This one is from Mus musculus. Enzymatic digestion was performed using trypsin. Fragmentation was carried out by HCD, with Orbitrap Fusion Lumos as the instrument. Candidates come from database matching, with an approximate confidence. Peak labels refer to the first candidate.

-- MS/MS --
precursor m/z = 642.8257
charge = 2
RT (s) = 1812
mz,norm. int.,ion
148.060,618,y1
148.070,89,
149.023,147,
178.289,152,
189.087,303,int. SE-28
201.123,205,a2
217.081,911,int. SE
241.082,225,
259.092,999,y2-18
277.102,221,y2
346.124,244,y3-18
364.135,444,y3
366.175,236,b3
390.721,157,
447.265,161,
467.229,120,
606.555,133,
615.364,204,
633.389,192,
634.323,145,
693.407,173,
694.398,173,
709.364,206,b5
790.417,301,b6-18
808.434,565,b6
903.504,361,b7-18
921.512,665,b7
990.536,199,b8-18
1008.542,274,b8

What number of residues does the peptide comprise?
It contains 10 residues.

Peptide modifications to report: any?
Yes, a diglycine remnant of ubiquitin on K5.

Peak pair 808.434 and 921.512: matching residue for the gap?
The residue mass of leucine or isoleucine (L/I) is 113.084, which matches the gap of 113.078.

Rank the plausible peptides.
EVHTK[GG]VISEE
Posterior probability: 0.99
Alternatives: none